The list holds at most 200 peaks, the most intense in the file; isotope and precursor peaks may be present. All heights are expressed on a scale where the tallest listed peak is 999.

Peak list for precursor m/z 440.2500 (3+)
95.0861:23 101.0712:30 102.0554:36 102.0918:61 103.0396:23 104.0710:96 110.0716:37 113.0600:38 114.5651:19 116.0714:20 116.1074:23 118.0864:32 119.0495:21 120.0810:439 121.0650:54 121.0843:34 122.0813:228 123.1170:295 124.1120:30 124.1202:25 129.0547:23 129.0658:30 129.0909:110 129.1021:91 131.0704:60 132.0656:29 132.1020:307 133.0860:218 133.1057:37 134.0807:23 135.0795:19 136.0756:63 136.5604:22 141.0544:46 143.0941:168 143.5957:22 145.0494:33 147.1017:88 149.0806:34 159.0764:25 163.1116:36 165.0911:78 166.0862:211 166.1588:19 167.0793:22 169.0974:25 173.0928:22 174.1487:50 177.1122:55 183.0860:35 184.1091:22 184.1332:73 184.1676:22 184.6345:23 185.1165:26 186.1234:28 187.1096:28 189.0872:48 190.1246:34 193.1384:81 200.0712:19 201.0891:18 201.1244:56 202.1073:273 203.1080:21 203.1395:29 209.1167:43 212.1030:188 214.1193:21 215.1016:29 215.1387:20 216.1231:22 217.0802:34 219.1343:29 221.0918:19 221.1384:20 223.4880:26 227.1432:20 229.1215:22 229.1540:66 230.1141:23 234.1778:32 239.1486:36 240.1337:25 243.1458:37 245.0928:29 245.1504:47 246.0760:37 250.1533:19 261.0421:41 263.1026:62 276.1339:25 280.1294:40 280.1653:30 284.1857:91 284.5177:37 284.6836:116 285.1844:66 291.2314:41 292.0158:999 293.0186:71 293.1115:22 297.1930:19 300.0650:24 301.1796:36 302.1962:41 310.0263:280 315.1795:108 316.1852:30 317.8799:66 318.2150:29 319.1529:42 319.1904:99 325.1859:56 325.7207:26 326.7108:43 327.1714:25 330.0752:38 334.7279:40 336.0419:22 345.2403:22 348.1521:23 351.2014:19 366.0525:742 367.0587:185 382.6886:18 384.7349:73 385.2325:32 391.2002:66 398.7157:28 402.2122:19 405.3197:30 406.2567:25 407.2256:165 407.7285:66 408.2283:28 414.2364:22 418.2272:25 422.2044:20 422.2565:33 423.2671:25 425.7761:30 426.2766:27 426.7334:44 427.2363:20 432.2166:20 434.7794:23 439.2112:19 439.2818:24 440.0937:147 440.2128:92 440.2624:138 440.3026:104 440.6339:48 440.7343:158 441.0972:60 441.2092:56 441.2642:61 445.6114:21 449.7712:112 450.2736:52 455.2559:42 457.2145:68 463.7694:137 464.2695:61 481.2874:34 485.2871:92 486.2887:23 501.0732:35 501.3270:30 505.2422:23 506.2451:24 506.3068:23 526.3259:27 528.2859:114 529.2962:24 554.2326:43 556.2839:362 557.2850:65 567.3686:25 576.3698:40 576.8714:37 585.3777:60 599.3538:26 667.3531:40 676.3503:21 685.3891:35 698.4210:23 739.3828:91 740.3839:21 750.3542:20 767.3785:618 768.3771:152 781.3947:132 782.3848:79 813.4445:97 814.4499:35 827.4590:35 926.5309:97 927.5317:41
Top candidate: KEKVNVDIINF
Probability correct: 90%
Modified residues: none
Elemental formula: C60H99N15O18
Calculated monoisotopic mass: 1317.7293 Da
Precursor error: -0.8 ppm
Bonds covered: 6 of 10
Stretches of unproven order: K1-N5
Fragment annotation: immonium E = 102.0554, immonium F = 120.0810, b2-NH3++ = 121.0650, immonium F iso1 = 121.0843, y1 = 166.0862, b2-H2O = 240.1337, y2-NH3 = 263.1026, y2 = 280.1294, b7-NH3++ = 398.7157, b7++ = 407.2256, b7++ iso1 = 407.7285, b7++ iso2 = 408.2283, b8-NH3++ = 455.2559, b8++ = 463.7694, b8++ iso1 = 464.2695, b5 = 599.3538, b6 = 698.4210, b7 = 813.4445, b7 iso1 = 814.4499, b8 = 926.5309, b8 iso1 = 927.5317

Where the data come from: Organism of origin: Homo sapiens. The sample: strain: HMy2.C1R transfected with HLA-B*40:02; material: B lymphoblastoid cells; extract: HLA class I-bound peptides (W6/32 immunoaffinity, acid elution). Take into account that no protease digestion was applied to these peptides. Note that the data were acquired on Q Exactive with HCD fragmentation.